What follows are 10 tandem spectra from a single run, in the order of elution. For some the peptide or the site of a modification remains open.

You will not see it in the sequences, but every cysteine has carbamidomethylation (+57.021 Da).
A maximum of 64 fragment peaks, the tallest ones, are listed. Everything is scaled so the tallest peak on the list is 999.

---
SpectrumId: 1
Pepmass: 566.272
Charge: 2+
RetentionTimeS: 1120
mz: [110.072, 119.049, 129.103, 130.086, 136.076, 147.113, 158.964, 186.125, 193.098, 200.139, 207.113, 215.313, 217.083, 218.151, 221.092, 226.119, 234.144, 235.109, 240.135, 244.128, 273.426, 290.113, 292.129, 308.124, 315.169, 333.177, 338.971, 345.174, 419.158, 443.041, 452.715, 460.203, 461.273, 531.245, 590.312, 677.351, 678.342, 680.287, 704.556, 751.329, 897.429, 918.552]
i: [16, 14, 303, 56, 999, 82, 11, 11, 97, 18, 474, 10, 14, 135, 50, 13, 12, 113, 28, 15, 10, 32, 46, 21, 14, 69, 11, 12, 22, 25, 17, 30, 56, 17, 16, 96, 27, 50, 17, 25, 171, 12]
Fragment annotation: [(147.113, "y1+"), (218.151, "y2+"), (333.177, "y3+"), (461.273, "y4+"), (590.312, "y5+"), (677.351, "y6+"), (897.429, "y8+"), (235.109, "b2+"), (292.129, "b3+"), (129.103, "y1-H2O+"), (130.086, "y1-NH3+"), (200.139, "y2-H2O+"), (315.169, "y3-H2O+"), (207.113, "a2+"), (193.098, "int(YG-CO)"), (217.083, "int(SE)"), (221.092, "int(YG)"), (244.128, "int(KD)"), (290.113, "int(GYS-H2O)"), (308.124, "int(GYS)"), (460.203, "int(SEKD)"), (136.076, "immonium Y")]
Best hit: AYGYSEKDAK
Match confidence: 99%
Other possibilities: none
Modified residues: none; Measured neutral mass: 1130.529 Da; Order taken from the database: A1-Y2

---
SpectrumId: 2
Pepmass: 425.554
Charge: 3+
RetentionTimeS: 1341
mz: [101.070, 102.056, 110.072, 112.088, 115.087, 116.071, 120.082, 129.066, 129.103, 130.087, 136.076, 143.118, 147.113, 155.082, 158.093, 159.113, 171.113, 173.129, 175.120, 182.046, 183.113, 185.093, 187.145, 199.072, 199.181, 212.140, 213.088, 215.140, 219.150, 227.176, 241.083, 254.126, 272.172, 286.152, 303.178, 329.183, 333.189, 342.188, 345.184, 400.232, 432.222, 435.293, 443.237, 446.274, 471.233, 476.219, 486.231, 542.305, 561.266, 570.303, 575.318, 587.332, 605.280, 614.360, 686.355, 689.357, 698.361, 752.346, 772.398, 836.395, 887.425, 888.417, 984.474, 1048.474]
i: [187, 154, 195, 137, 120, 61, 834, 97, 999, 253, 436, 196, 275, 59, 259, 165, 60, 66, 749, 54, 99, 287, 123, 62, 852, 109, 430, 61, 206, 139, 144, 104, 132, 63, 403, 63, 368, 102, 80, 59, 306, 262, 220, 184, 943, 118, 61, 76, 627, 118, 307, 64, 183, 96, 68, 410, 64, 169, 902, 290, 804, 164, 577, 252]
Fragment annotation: [(175.120, "y1+"), (303.178, "y2+"), (432.222, "y3+"), (561.266, "y4+"), (689.357, "y5+"), (345.184, "y5++"), (836.395, "y6+"), (476.219, "y7++"), (1048.474, "y8+"), (227.176, "b2+"), (158.093, "y1-NH3+"), (286.152, "y2-NH3+"), (772.398, "y6-CH4SO+"), (887.425, "y7-CH4SO+"), (984.474, "y8-CH4SO+"), (199.181, "a2+"), (101.070, "immonium Q"), (102.056, "immonium E"), (112.088, "immonium R-NH3")]
Best hit: LLPDM(ox)KEEQR
Match confidence: 99%
Other possibilities: none
Modified residues: oxidation on M5; Measured neutral mass: 1273.640 Da; Order taken from the database: none

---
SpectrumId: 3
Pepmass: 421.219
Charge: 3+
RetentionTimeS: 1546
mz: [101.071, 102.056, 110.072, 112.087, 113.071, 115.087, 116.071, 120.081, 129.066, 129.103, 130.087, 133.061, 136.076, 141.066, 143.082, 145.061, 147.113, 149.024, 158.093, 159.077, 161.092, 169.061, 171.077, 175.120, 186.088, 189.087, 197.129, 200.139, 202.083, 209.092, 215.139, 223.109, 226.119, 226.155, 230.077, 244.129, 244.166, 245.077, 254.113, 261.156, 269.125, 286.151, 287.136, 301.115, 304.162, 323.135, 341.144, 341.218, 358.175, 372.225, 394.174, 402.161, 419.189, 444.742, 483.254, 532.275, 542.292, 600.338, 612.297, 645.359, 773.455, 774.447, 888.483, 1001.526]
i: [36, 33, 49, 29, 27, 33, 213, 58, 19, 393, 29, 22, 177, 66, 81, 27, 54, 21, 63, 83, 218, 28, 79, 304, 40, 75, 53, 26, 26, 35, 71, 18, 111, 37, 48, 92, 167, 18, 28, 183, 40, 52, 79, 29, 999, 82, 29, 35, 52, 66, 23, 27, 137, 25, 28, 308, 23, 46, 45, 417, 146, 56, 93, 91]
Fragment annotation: [(175.120, "y1+"), (304.162, "y2+"), (419.189, "y3+"), (532.275, "y4+"), (645.359, "y5+"), (773.455, "y6+"), (888.483, "y7+"), (444.742, "y7++"), (189.087, "b2+"), (158.093, "y1-NH3+"), (286.151, "y2-H2O+"), (287.136, "y2-NH3+"), (402.161, "y3-NH3+"), (171.077, "b2-H2O+"), (161.092, "a2+"), (141.066, "int(SA-H2O)"), (159.077, "int(SA)"), (186.088, "int(AN)"), (202.083, "int(ND-CO)"), (230.077, "int(ND)"), (244.129, "int(DK)"), (245.077, "int(DE)"), (301.115, "int(AND)"), (358.175, "int(NDK)"), (102.056, "immonium E"), (112.087, "immonium R-NH3")]
Best hit: TSANDKLLDER
Match confidence: 99%
Other possibilities: none
Modified residues: none; Measured neutral mass: 1260.635 Da; Order taken from the database: T1-S2, A3-N4

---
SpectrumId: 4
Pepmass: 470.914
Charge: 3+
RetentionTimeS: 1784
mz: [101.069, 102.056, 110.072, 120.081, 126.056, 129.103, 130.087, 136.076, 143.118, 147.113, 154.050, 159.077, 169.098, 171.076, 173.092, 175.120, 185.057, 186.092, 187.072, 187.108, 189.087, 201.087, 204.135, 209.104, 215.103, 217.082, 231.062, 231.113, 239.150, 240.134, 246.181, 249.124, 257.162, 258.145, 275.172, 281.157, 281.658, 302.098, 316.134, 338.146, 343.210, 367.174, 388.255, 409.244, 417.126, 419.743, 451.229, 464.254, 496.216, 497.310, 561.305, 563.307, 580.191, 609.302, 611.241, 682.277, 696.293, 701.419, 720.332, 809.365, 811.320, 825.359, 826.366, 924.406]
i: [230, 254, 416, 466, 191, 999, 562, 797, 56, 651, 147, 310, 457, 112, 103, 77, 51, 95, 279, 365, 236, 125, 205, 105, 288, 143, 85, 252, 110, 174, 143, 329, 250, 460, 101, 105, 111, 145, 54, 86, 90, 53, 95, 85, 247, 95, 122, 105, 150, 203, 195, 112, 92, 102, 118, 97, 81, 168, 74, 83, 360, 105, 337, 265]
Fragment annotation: [(147.113, "y1+"), (275.172, "y2+"), (388.255, "y3+"), (701.419, "y6+"), (419.743, "y7++"), (563.307, "y10++"), (215.103, "b2+"), (129.103, "y1-H2O+"), (130.087, "y1-NH3+"), (257.162, "y2-H2O+"), (187.108, "a2+"), (258.145, "a3+"), (338.146, "int(HAE)"), (367.174, "int(GTHA)"), (451.229, "int(HAEL)"), (102.056, "immonium E"), (110.072, "immonium H")]
Best hit: VDAEGTHAELLQK
Match confidence: 99%
Other possibilities: none
Modified residues: none; Measured neutral mass: 1409.720 Da; Order taken from the database: V1-D2, E4-T6, A8-L10

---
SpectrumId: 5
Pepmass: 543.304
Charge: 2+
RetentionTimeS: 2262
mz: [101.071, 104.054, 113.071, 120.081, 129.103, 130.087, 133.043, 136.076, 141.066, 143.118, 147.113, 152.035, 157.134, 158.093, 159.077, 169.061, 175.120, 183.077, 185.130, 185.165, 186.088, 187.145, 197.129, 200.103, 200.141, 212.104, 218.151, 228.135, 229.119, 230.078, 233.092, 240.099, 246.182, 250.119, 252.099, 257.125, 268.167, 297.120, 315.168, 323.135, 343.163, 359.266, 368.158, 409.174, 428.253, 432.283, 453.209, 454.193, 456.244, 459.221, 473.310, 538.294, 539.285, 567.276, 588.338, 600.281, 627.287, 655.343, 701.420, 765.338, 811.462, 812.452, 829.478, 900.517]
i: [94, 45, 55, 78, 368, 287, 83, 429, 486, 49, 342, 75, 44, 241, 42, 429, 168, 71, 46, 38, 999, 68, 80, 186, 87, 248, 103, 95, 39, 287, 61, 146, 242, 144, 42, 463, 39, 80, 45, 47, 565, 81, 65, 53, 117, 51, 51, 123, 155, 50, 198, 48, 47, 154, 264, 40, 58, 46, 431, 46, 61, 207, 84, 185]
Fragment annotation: [(147.113, "y1+"), (246.182, "y2+"), (359.266, "y3+"), (473.310, "y4+"), (588.338, "y5+"), (701.420, "y6+"), (829.478, "y7+"), (900.517, "y8+"), (186.088, "b2+"), (257.125, "b3+"), (129.103, "y1-H2O+"), (130.087, "y1-NH3+"), (811.462, "y7-H2O+"), (812.452, "y7-NH3+"), (169.061, "b2-NH3+"), (240.099, "b3-NH3+"), (368.158, "b4-NH3+"), (158.093, "a2+"), (200.103, "int(AQ)"), (200.141, "int(NL-CO)"), (228.135, "int(NL)"), (229.119, "int(LD)"), (230.078, "int(DN)"), (343.163, "int(LDN)"), (456.244, "int(LDNL)"), (101.071, "immonium Q")]
Best hit: ANAQLDNLVK
Match confidence: 99%
Other possibilities: none
Modified residues: none; Measured neutral mass: 1084.593 Da; Order taken from the database: A1-N2

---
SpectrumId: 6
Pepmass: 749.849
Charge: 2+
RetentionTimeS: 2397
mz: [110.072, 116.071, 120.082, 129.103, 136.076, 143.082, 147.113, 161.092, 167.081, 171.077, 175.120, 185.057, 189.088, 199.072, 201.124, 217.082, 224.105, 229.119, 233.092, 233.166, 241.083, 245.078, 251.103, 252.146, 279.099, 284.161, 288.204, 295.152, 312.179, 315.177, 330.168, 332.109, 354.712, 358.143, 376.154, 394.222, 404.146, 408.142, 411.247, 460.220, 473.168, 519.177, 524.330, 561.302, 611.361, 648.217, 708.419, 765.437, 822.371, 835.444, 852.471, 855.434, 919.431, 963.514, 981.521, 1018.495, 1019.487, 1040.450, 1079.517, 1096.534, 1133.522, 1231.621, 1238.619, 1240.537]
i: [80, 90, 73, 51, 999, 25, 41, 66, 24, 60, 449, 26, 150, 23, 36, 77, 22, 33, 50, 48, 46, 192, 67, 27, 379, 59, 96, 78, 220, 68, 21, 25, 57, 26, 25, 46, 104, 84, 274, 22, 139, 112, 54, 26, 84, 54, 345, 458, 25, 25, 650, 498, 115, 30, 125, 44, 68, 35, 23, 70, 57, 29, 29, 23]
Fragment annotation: [(175.120, "y1+"), (561.302, "y5+"), (822.371, "y7+"), (919.431, "y8+"), (460.220, "y8++"), (189.088, "b2+"), (855.434, "y8-CH4SO+"), (1018.495, "y9-CH4SO+"), (1133.522, "y10-CH4SO+"), (171.077, "b2-H2O+"), (284.161, "b3-H2O+"), (161.092, "a2+"), (330.168, "int(TLD)"), (376.154, "int(DYP)"), (136.076, "immonium Y")]
Best hit: STLDYPNM(ox)SLGER
Match confidence: 90%
Other possibilities: none
Modified residues: oxidation on M8; Measured neutral mass: 1497.683 Da; Order taken from the database: S1-T2, L3-Y5, N7-M8, S9-E12

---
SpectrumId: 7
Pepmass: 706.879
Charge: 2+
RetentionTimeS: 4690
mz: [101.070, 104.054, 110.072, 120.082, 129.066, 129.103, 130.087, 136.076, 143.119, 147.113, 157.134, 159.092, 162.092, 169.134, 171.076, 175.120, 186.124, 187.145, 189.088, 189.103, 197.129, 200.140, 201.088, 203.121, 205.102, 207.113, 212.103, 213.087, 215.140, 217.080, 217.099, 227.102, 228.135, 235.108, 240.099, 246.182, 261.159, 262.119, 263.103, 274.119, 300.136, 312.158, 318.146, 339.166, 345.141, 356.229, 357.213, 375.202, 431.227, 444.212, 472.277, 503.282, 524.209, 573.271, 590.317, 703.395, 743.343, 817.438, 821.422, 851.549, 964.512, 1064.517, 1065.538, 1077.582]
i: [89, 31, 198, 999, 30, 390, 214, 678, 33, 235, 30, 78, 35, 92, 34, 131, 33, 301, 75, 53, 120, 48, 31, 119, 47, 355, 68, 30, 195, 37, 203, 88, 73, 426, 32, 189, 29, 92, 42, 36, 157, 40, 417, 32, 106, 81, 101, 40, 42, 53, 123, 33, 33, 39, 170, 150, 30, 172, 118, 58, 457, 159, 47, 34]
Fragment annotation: [(147.113, "y1+"), (246.182, "y2+"), (503.282, "y4+"), (590.317, "y5+"), (703.395, "y6+"), (817.438, "y7+"), (964.512, "y8+"), (235.108, "b2+"), (129.103, "y1-H2O+"), (130.087, "y1-NH3+"), (356.229, "y3-H2O+"), (357.213, "y3-NH3+"), (217.099, "b2-H2O+"), (318.146, "b3-H2O+"), (431.227, "b4-H2O+"), (207.113, "a2+"), (171.076, "int(ST-H2O)"), (187.145, "int(TI-CO)"), (189.088, "int(ST)"), (197.129, "int(TI-H2O)"), (200.140, "int(NL-CO)"), (215.140, "int(TI)"), (228.135, "int(NL)"), (261.159, "int(IF)"), (262.119, "int(FN)"), (345.141, "int(SEQ)"), (375.202, "int(IFN)"), (444.212, "int(NLSE)"), (101.070, "immonium Q"), (120.082, "immonium F")]
Best hit: FSTIFNLSEQVK
Match confidence: 99%
Other possibilities: none
Modified residues: none; Measured neutral mass: 1411.743 Da; Order taken from the database: F1-S2, T3-I4, E9-Q10

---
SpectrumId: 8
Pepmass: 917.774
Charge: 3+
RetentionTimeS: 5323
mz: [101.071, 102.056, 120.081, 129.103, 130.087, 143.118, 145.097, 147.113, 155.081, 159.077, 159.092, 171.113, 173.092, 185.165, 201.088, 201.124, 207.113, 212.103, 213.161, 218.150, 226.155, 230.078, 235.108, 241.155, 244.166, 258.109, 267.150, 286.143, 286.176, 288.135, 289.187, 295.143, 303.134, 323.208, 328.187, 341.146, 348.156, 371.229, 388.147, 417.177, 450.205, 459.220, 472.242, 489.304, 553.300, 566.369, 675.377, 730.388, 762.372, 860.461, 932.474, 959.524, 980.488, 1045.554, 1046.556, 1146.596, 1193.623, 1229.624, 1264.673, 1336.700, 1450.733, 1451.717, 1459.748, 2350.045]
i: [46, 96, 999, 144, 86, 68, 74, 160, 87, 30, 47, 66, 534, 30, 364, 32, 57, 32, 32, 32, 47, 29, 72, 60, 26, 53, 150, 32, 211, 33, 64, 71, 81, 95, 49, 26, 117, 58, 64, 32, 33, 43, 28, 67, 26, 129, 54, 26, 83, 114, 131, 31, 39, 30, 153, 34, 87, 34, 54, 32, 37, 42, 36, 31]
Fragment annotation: [(147.113, "y1+"), (218.150, "y2+"), (289.187, "y3+"), (145.097, "y3++"), (762.372, "y7+"), (932.474, "y9+"), (1045.554, "y10+"), (1146.596, "y11+"), (201.088, "b2+"), (348.156, "b3+"), (129.103, "y1-H2O+"), (130.087, "y1-NH3+"), (201.124, "y2-NH3+"), (173.092, "a2+"), (143.118, "int(LG-CO)"), (159.077, "int(GT)"), (171.113, "int(LG)"), (207.113, "int(FS-CO)"), (230.078, "int(ND)"), (235.108, "int(FS)"), (258.109, "int(DAA)"), (267.150, "int(FF-CO)"), (295.143, "int(FF)"), (371.229, "int(LGIS)"), (388.147, "int(GTND)"), (101.071, "immonium Q"), (102.056, "immonium E"), (120.081, "immonium F")]
Best hit: AEFFSFGTNDLTQM(ox)TLGISRDDAAK
Match confidence: 90%
Other possibilities: none
Modified residues: oxidation on M14; Measured neutral mass: 2750.300 Da; Order taken from the database: A1-E2, F4-M14, G17-I18, S19-D22

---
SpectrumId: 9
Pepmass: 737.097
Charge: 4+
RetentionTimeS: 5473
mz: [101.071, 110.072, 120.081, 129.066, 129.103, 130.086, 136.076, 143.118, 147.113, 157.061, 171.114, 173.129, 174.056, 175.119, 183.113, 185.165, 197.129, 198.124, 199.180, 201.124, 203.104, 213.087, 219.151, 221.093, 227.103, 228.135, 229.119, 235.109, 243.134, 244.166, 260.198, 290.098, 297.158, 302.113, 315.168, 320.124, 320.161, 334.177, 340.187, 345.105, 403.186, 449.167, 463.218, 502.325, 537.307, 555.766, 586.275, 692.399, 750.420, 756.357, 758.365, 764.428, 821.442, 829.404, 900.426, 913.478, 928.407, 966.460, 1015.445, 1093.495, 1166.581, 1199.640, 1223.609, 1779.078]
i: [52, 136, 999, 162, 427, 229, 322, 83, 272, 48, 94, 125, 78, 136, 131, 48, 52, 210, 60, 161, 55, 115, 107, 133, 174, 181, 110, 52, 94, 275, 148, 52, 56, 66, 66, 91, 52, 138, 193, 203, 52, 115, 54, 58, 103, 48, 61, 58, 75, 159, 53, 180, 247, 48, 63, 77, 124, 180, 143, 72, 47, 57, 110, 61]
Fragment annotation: [(175.119, "y1+"), (586.275, "y4+"), (1015.445, "y17++"), (228.135, "b2+"), (315.168, "b3+"), (758.365, "b7+"), (900.426, "y8-CH4SO+"), (297.158, "b3-H2O+"), (463.218, "int(VEFS)"), (120.081, "immonium F"), (136.076, "immonium Y")]
Best hit: LNSADKETGLDFVEFSLDGSSFM(ox)TYR
Match confidence: 60%
Other possibilities: none
Measured neutral mass: 2944.359 Da

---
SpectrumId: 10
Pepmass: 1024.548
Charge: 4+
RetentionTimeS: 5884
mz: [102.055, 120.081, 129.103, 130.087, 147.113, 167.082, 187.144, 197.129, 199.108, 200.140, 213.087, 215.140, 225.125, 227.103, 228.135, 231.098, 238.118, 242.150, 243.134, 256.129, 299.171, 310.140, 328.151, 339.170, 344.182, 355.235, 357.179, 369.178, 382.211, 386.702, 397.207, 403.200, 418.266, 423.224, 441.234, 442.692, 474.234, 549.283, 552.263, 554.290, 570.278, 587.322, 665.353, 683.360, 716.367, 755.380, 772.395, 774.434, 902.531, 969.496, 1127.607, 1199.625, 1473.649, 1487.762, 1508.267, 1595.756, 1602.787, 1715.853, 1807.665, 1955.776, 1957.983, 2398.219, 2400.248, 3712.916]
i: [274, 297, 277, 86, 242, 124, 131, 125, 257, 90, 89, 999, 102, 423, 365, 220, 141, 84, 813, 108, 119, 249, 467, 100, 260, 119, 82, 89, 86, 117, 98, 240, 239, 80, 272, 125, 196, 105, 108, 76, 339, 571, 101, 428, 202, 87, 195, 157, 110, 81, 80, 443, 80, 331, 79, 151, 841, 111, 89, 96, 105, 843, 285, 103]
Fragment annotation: [(147.113, "y1+"), (418.266, "y4+"), (774.434, "y7+"), (902.531, "y8+"), (1487.762, "y13+"), (1602.787, "y14+"), (1715.853, "y15+"), (1957.983, "y17+"), (2398.219, "y21+"), (1199.625, "y21++"), (243.134, "b2+"), (716.367, "b7+"), (1127.607, "b11+"), (129.103, "y1-H2O+"), (130.087, "y1-NH3+"), (225.125, "b2-H2O+"), (215.140, "a2+"), (199.108, "int(EP-CO)"), (200.140, "int(LN-CO)"), (213.087, "int(TE-H2O)"), (227.103, "int(EP)"), (228.135, "int(LN)"), (231.098, "int(TE)"), (238.118, "int(PSA-H2O)"), (256.129, "int(PSA)"), (299.171, "int(ALN)"), (310.140, "int(PET-H2O)"), (328.151, "int(PET)"), (344.182, "int(LTE)"), (357.179, "int(ELN)"), (403.200, "int(PSAF)"), (441.234, "int(LPET)"), (474.234, "int(PSAFA)"), (570.278, "int(PETLE)"), (587.322, "int(PSAFAL)"), (683.360, "int(PETLEL)"), (102.055, "immonium E"), (120.081, "immonium F")]
Best hit: IEPSAFALNALTELNLPETLELIDTSSFYKNELTAVK
Match confidence: 90%
Other possibilities: none
Modified residues: none; Measured neutral mass: 4094.163 Da; Order taken from the database: I1-E2, P3-A7, L8-L11, T12-L16, P17-L20, E21-L22, T25-Y29, N31-L33, T34-V36

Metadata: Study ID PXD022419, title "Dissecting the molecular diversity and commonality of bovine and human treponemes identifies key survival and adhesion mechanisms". Conditions of this sample: organism: Treponema sp. T19; material: cell pellet. Cleavage enzyme: trypsin. Mass spectrometer: Q Exactive.